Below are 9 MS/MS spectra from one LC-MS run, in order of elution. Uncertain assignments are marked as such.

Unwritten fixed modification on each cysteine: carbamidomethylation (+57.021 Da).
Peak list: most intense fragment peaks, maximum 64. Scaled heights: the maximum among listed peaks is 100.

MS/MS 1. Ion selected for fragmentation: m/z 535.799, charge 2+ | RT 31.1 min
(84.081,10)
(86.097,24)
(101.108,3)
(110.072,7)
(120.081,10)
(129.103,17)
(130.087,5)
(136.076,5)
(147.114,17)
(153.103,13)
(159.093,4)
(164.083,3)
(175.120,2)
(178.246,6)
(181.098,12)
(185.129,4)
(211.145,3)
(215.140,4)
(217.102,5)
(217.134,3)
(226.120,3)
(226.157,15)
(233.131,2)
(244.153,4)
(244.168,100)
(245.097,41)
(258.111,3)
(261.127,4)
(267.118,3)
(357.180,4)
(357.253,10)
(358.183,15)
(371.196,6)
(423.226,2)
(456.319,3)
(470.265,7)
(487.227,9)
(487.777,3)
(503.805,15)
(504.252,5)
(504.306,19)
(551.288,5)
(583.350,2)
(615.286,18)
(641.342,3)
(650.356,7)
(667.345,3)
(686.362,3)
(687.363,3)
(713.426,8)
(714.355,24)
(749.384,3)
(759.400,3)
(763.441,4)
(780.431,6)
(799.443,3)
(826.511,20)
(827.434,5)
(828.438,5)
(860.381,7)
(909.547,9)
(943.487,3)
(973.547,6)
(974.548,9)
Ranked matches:
* PM(+15.99)IEQVLPK - 0.99
Monoisotopic mass: 1069.5842 Da
Peak annotations: 84.08: Imm-K-NH3 | 86.10: Imm-L/I | 101.11: Imm-K | 129.10: y1-H2O+ | 130.09: y1-NH3+ | 147.11: y1+ | 181.10: b2-CH4SO+ | 211.15: int(LP) | 217.10: a2+ | 226.16: y2-H2O+ | 244.17: y2+ | 245.10: b2+ | 258.11: int(EQ) | 261.13: int(M(+15.99)I) | 357.18: int(EQV) | 357.25: y3+ | 358.18: b3+ | 371.20: int(IEQ) | 423.23: b4-CH4SO+ | 456.32: y4+ | 470.27: int(IEQV) | 487.23: b4+ | 503.81: parent-CH4SO++ | 504.31: parent-CH4SO++ isotope | 551.29: b5-CH4SO+ | 615.29: b5+ | 650.36: b6-CH4SO+ | 686.36: a6+ | 713.43: y6+ | 714.36: b6+ | 763.44: b7-CH4SO+ | 799.44: a7+ | 826.51: y7+ | 827.43: b7+ | 909.55: y8-CH4SO+ | 973.55: y8+

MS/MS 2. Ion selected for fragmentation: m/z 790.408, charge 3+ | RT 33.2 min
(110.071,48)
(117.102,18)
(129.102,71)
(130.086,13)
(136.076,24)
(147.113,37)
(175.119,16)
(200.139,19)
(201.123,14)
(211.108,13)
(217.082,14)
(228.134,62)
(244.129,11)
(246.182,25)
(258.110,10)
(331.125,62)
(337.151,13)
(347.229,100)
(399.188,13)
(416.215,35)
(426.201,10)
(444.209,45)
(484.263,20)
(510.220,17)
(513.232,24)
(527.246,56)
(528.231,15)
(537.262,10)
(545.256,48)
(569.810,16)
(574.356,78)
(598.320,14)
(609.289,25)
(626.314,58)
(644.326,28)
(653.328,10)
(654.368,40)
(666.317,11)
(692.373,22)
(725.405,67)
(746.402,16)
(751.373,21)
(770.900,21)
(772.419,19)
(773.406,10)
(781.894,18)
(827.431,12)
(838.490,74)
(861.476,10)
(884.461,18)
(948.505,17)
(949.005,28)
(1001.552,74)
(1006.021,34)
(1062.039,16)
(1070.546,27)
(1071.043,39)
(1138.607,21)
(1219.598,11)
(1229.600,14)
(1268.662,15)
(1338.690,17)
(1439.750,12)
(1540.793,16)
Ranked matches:
* VQEN(+0.98)KNITTAEHYLAGIHATR picked at isotope +2 - 0.85
Monoisotopic mass: 2366.1979 Da
Peak annotations: 110.07: Imm-H | 136.08: Imm-Y | 175.12: y1+ | 200.14: a2+ | 211.11: b2-NH3+ | 228.13: b2+ | 484.26: y4+ | 569.81: y10++ | 654.37: y6+ | 725.41: y7+ | 770.90: y14++ | 827.43: b7+ | 838.49: y8+ | 884.46: y16++ | 948.51: y17++ | 949.01: y17++ isotope | 1001.55: y9+ | 1006.02: y18++ | 1062.04: y19-NH3++ | 1070.55: y19++ | 1071.04: y19++ isotope | 1138.61: y10+ | 1229.60: b11+ | 1338.69: y12+ | 1439.75: y13+ | 1540.79: y14+

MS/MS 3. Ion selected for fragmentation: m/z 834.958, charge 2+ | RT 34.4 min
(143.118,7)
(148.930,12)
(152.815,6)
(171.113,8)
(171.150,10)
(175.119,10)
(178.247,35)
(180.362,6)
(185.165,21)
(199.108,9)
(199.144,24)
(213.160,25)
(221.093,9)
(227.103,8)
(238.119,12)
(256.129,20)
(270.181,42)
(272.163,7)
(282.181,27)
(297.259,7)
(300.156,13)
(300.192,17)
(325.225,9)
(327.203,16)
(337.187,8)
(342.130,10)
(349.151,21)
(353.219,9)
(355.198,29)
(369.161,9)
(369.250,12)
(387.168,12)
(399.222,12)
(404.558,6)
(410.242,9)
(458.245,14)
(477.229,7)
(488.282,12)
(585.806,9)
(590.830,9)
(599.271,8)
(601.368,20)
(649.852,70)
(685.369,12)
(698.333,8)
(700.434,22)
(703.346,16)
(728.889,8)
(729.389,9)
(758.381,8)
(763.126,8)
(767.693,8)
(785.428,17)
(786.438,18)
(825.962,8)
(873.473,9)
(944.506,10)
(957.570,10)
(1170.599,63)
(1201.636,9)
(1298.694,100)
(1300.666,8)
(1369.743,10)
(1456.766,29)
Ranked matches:
* VLSAPEDEKVIAE(+14.02)VR - 0.85
Monoisotopic mass: 1667.9094 Da; Protein match: Serine hydroxymethyltransferase (glyA, A0A2G8I1R4)
Peak annotations: 175.12: y1+ | 185.17: a2+ | 199.11: int(PE-CO) | 213.16: b2+ | 227.10: int(PE) | 238.12: int(SAP-H2O) | 256.13: int(SAP) | 272.16: int(LSA) | 282.18: b3-H2O+ | 300.19: b3+ | 342.13: int(PED) | 353.22: b4-H2O+ | 488.28: y4+ | 599.27: int(PEDEK) | 601.37: y5+ | 649.85: y11++ | 685.37: y12++ | 698.33: int(PEDEKV) | 700.43: y6+ | 728.89: y13++ | 729.39: y13++ isotope | 785.43: y14++ | 825.96: parent-H2O++ | 957.57: y8+ | 1201.64: y10+ | 1298.69: y11+ | 1369.74: y12+ | 1456.77: y13+

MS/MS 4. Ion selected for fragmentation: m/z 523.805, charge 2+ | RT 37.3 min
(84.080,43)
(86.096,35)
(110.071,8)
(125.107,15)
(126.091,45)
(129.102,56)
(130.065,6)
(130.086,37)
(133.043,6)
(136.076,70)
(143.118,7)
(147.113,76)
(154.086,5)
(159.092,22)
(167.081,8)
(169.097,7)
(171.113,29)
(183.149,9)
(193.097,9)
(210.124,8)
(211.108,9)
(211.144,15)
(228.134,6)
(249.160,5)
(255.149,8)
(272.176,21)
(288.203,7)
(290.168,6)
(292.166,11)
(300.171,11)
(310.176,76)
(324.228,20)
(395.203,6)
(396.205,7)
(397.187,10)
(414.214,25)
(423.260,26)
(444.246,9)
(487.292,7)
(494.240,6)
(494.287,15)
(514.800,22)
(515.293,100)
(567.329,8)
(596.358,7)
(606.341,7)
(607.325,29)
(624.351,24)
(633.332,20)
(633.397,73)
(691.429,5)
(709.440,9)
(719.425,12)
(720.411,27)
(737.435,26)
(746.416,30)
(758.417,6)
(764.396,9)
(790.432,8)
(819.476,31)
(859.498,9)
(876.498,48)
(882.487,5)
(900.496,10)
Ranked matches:
* (+42.01)-KGWPILYK - 0.90
Monoisotopic mass: 1045.5961 Da
Peak annotations: 84.08: Imm-K-NH3 | 86.10: Imm-L/I | 129.10: y1-H2O+ | 130.09: y1-NH3+ | 136.08: Imm-Y | 143.12: a1+ | 147.11: y1+ | 159.09: Imm-W | 171.11: b1+ | 183.15: int(PI-CO) | 210.12: b2-H2O+ | 211.11: b2-NH3+ | 211.14: int(PI) | 228.13: b2+ | 292.17: y2-H2O+ | 310.18: y2+ | 324.23: int(PIL) | 396.21: b3-H2O+ | 397.19: b3-NH3+ | 414.21: b3+ | 423.26: y3+ | 487.29: int(PILY) | 494.24: b4-NH3+ | 514.80: parent-H2O++ | 515.29: parent-NH3++ | 596.36: a5+ | 606.34: b5-H2O+ | 607.33: b5-NH3+ | 624.35: b5+ | 633.40: y5+ | 709.44: a6+ | 719.43: b6-H2O+ | 720.41: b6-NH3+ | 737.44: b6+ | 819.48: y6+ | 876.50: y7+ | 882.49: b7-H2O+ | 900.50: b7+

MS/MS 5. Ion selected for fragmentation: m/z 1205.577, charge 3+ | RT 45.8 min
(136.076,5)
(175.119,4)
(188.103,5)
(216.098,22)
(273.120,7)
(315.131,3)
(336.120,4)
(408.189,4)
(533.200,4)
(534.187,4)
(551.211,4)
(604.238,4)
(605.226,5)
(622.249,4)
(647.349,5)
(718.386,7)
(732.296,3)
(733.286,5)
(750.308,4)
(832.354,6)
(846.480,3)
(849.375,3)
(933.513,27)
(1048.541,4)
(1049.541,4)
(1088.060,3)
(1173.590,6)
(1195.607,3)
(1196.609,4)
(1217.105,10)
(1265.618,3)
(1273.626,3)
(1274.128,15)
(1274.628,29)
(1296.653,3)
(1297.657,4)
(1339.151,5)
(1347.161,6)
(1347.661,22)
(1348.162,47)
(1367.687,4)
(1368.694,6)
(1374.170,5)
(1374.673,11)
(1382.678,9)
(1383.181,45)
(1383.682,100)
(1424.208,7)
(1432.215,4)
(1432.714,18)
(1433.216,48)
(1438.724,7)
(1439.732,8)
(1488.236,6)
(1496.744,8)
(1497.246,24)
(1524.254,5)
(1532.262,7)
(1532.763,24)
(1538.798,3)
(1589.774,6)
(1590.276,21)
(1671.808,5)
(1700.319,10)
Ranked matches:
* NTGYDAQVAFNSGN(+0.98)SMYRVVAATFDSKASAVQSR picked at isotope +1 - 0.85
Monoisotopic mass: 3612.6903 Da
Peak annotations: 136.08: Imm-Y | 175.12: y1+ | 188.10: a2+ | 216.10: b2+ | 273.12: b3+ | 315.13: int(DAQ) | 336.12: int(GYD) | 533.20: b5-H2O+ | 534.19: b5-NH3+ | 551.21: b5+ | 604.24: b6-H2O+ | 605.23: b6-NH3+ | 622.25: b6+ | 647.35: y6+ | 718.39: y7+ | 732.30: b7-H2O+ | 733.29: b7-NH3+ | 750.31: b7+ | 832.35: b8-NH3+ | 846.48: y8+ | 849.38: b8+ | 933.51: y9+ | 1048.54: y10+ | 1049.54: y10+ isotope | 1173.59: y22++ | 1195.61: y11+ | 1196.61: y11+ isotope | 1217.11: y23++ | 1265.62: y24-NH3++ | 1274.13: y24++ | 1274.63: y24++ isotope | 1296.65: y12+ | 1297.66: y12+ isotope | 1339.15: y25-NH3++ | 1347.66: y25++ | 1348.16: y25++ isotope | 1367.69: y13+ | 1368.69: y13+ isotope | 1374.17: y26-H2O++ | 1374.67: y26-NH3++ | 1383.18: y26++ | 1383.68: y26++ isotope | 1424.21: y27-NH3++ | 1432.71: y27++ | 1433.22: y27++ isotope | 1438.72: y14+ | 1439.73: y14+ isotope | 1488.24: y28-NH3++ | 1496.74: y28++ | 1497.25: y28++ isotope | 1532.26: y29++ | 1532.76: y29++ isotope | 1589.77: y30++ | 1590.28: y30++ isotope

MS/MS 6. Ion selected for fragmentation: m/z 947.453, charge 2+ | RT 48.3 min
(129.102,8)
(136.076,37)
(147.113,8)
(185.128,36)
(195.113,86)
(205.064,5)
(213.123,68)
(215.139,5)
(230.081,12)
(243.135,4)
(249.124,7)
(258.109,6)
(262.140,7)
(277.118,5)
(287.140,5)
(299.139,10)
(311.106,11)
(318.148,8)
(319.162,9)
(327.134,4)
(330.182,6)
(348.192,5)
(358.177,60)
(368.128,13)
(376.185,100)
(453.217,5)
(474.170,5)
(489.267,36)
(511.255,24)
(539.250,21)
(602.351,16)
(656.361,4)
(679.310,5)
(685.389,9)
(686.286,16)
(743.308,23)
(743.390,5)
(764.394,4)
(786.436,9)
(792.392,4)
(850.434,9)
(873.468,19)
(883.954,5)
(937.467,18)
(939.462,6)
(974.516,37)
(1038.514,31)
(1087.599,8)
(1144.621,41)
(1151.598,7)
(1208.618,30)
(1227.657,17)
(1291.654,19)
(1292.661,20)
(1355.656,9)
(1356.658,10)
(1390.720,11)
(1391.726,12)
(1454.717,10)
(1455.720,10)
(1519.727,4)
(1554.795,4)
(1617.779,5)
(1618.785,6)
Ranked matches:
* (+42.01)-VSYYMGLTSTM(+15.99)LLGGDK - 0.80
Peak annotations: 129.10: y1-H2O+ | 136.08: Imm-Y | 147.11: y1+ | 215.14: int(LT) | 262.14: y2+ | 299.14: int(YY-CO) | 319.16: y3+ | 327.13: int(YY) | 358.18: y4-H2O+ | 376.19: y4+ | 489.27: y5+ | 602.35: y6+ | 685.39: y7-CH4SO+ | 686.29: b5+ | 743.31: b6+ | 786.44: y8-CH4SO+ | 850.43: y8+ | 873.47: y9-CH4SO+ | 937.47: y9+ | 974.52: y10-CH4SO+ | 1038.51: y10+ | 1087.60: y11-CH4SO+ | 1144.62: y12-CH4SO+ | 1151.60: y11+ | 1208.62: y12+ | 1454.72: b13-CH4SO+ | 1455.72: b13-CH4SO+ isotope

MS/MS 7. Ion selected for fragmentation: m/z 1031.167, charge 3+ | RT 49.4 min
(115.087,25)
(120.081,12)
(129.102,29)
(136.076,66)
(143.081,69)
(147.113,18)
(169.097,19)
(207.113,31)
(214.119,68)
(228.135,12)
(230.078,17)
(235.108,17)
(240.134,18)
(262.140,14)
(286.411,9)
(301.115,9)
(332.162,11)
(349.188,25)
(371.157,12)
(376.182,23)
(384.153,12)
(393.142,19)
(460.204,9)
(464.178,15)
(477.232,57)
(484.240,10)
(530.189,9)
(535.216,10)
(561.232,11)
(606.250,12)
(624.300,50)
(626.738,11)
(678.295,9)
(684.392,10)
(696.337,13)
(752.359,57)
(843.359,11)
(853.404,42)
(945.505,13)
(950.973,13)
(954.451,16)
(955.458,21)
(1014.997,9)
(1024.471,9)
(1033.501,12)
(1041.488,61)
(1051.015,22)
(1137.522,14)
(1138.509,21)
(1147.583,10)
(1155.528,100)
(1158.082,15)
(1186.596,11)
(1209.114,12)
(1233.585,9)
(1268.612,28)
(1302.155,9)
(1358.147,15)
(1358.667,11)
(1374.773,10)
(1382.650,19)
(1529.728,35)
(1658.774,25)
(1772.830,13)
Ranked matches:
* AAAYNDATTIAEKLEFNINSTTGAFTNDK - 0.99
Monoisotopic mass: 3090.4782 Da
Peak annotations: 115.09: a2+ | 120.08: Imm-F | 129.10: y1-H2O+ | 136.08: Imm-Y | 143.08: b2+ | 147.11: y1+ | 207.11: int(AY-CO) | 214.12: b3+ | 228.14: int(NI) | 230.08: int(ND) | 235.11: int(AY) | 262.14: y2+ | 301.12: int(NDA) | 376.18: y3+ | 393.14: int(YND) | 460.20: y4-NH3+ | 464.18: int(AYND) | 477.23: y4+ | 606.25: b6+ | 624.30: y5+ | 752.36: y7+ | 853.40: y8+ | 954.45: y9+ | 1015.00: y18++ | 1041.49: y10+ | 1137.52: y11-H2O+ | 1138.51: y11-NH3+ | 1155.53: y11+ | 1268.61: y12+ | 1358.15: y25++ | 1358.67: b26++ | 1382.65: y13+ | 1529.73: y14+ | 1658.77: y15+

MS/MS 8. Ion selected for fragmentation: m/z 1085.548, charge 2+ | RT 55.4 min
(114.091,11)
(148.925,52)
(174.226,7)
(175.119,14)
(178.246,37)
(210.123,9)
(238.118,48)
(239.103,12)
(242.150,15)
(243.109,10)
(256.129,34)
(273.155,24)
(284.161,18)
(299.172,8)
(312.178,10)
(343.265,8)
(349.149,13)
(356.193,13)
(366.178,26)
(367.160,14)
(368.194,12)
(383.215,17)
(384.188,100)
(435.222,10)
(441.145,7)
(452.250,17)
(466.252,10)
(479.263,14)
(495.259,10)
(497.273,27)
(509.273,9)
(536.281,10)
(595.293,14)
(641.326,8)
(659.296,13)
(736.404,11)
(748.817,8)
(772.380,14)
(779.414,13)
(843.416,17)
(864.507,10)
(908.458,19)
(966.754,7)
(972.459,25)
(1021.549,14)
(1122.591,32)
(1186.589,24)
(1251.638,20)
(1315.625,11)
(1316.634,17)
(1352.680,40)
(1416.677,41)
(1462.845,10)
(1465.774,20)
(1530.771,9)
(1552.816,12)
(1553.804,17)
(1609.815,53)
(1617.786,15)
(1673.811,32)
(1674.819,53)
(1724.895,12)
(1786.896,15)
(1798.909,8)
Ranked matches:
* (+42.01)-VNQIGSLTETLEAIEM(+15.99)AHR - 0.50
Peak annotations: 114.09: a1+ | 175.12: y1+ | 238.12: b2-H2O+ | 239.10: b2-NH3+ | 242.15: int(QI) | 243.11: int(NQ) | 256.13: b2+ | 299.17: int(QIG) | 312.18: y2+ | 356.19: a3+ | 366.18: b3-H2O+ | 367.16: b3-NH3+ | 383.22: y3+ | 384.19: b3+ | 466.25: y4-CH4SO+ | 479.26: b4-H2O+ | 497.27: b4+ | 536.28: b5-H2O+ | 595.29: y5-CH4SO+ | 641.33: b6+ | 659.30: y5+ | 736.40: b7-H2O+ | 772.38: y6+ | 779.41: y7-CH4SO+ | 843.42: y7+ | 908.46: y8-CH4SO+ | 972.46: y8+ | 1021.55: y9-CH4SO+ | 1122.59: y10-CH4SO+ | 1186.59: y10+ | 1251.64: y11-CH4SO+ | 1315.63: y11+ | 1316.63: y11+ isotope | 1352.68: y12-CH4SO+ | 1416.68: y12+ | 1465.77: y13-CH4SO+ | 1609.82: y15-CH4SO+ | 1673.81: y15+ | 1674.82: y15+ isotope | 1786.90: y16+

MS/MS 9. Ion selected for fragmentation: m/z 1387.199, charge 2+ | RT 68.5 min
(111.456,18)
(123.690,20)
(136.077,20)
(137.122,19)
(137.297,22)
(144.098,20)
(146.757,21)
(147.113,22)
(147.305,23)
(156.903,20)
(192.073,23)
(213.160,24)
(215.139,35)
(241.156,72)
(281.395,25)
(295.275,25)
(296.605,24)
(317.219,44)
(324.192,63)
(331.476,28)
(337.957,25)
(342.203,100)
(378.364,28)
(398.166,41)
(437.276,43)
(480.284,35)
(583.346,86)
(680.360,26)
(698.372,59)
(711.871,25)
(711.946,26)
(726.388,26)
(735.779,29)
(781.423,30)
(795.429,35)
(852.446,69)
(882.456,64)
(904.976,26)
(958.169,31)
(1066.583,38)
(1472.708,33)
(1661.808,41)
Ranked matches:
* (+26.02)-TLTLQDATIEGDIM(+15.99)YAISSDIYGLK - 0.40
Peak annotations: 136.08: Imm-Y | 147.11: y1+ | 213.16: a2+ | 215.14: int(LT) | 241.16: b2+ | 317.22: y3+ | 324.19: b3-H2O+ | 342.20: b3+ | 437.28: b4-H2O+ | 480.28: y4+ | 583.35: b5+ | 680.36: b6-H2O+ | 698.37: b6+ | 795.43: y7+ | 852.45: b8-H2O+ | 882.46: y8+ | 1066.58: y10+ | 1661.81: y15+

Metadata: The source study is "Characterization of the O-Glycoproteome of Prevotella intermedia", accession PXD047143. This one is from Prevotella intermedia ATCC 25611 = DSM 20706. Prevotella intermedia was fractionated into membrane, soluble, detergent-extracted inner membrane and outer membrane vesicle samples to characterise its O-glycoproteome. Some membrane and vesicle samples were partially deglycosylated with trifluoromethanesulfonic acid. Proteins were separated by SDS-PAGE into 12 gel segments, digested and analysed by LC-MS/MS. The sample: strain: ATCC 25611. Protease used: trypsin. Spectrometer: Orbitrap Fusion Lumos.